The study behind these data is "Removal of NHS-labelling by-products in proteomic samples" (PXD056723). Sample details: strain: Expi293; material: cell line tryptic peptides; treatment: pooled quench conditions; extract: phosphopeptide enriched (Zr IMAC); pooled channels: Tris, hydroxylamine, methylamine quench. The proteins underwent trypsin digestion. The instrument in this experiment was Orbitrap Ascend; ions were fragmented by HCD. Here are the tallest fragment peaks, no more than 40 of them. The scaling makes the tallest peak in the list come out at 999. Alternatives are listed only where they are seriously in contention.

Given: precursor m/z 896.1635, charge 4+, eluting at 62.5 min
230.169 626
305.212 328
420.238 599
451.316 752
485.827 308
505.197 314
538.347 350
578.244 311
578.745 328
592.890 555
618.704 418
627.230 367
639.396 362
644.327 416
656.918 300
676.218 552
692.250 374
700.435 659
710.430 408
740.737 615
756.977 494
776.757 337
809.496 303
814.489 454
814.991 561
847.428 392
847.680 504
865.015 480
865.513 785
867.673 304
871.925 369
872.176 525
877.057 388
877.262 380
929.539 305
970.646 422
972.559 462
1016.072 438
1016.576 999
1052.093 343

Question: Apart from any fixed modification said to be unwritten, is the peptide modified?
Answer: Yes, it bears a TMTpro tag on the N-terminus, phosphorylation on S4, phosphorylation on S5, a TMTpro tag on K22 and a TMTpro tag on K23.

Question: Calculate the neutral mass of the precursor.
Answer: That works out to 3580.625 Da: (m/z − 1.00728) × 4.

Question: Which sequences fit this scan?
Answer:
  [TMTpro]-DSHS[Phospho]S[Phospho]EEDEASSQTDLSQTISK[TMTpro]K[TMTpro], probability 85%
  [TMTpro]-DS[Phospho]HS[Phospho]SEEDEASSQTDLSQTISK[TMTpro]K[TMTpro], probability 5%
  [TMTpro]-DS[Phospho]HSS[Phospho]EEDEASSQTDLSQTISK[TMTpro]K[TMTpro], probability 5%
The site of the modification is ambiguous.

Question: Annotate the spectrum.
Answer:
305.21 → intact tag
420.24 → b1
451.32 → y1
485.83 → y3^2
505.20 → b6-H3PO4^2
592.89 → y5^2
618.70 → b7^2
627.23 → b8-H3PO4^2
644.33 → b3
656.92 → y6^2
676.22 → b8^2
700.44 → y7^2
740.74 → b9^2
756.98 → y8^2
814.49 → y9^2
814.99 → y9^2 13C
865.02 → y10^2
865.51 → y10^2 13C
970.65 → y3
972.56 → y12^2
1016.07 → y13^2
1016.58 → y13^2 13C

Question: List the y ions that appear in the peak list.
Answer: y1, y3, y5, y6, y7, y8, y9, y10, y12 and y13.

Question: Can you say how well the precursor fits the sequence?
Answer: The calculated m/z equals 896.1733; accordingly, the error equals -10.9 ppm.